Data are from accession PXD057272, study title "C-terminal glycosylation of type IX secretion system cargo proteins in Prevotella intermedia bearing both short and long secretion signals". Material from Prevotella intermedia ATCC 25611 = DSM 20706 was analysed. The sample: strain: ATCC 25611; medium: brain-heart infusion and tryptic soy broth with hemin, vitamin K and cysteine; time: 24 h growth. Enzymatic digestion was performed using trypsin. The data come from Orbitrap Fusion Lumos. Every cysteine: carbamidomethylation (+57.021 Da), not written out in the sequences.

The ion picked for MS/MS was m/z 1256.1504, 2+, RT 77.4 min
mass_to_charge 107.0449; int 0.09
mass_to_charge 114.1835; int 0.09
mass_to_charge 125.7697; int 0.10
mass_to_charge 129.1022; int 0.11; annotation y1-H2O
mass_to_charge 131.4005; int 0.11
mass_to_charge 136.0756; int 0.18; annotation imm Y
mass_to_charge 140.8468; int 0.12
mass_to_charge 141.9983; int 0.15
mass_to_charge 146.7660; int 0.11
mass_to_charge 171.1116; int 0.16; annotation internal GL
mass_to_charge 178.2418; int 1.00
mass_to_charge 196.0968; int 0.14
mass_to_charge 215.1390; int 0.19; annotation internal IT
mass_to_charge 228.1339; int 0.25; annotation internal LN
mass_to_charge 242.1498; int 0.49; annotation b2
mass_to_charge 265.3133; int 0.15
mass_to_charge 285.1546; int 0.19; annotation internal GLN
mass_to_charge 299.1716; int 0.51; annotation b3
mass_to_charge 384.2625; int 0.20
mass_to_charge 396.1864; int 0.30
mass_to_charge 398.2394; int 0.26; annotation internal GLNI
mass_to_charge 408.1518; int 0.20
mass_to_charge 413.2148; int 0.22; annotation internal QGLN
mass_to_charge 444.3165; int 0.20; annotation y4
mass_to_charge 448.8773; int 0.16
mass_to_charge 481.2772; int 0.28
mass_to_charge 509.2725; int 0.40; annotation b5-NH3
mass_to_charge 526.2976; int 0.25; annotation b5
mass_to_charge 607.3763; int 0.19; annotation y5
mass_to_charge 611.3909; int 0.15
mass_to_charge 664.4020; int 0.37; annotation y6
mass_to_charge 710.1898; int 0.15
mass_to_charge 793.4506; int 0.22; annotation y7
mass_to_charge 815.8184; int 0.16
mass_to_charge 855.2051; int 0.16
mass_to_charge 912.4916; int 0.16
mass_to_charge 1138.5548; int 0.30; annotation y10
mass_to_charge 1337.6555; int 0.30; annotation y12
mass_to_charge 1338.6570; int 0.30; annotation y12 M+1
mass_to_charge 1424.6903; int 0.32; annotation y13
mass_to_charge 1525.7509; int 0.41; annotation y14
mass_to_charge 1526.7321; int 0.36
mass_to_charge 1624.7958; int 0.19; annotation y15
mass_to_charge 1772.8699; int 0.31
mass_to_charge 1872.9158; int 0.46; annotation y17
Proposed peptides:
1) IQGLNITFVTSAQTDEEGYALLK - 98%
Formula: C112H179N27O38; Calculated monoisotopic mass: 2510.2904 Da; Intensity explained: 58%; Backbone bonds with an ion: 13 of 22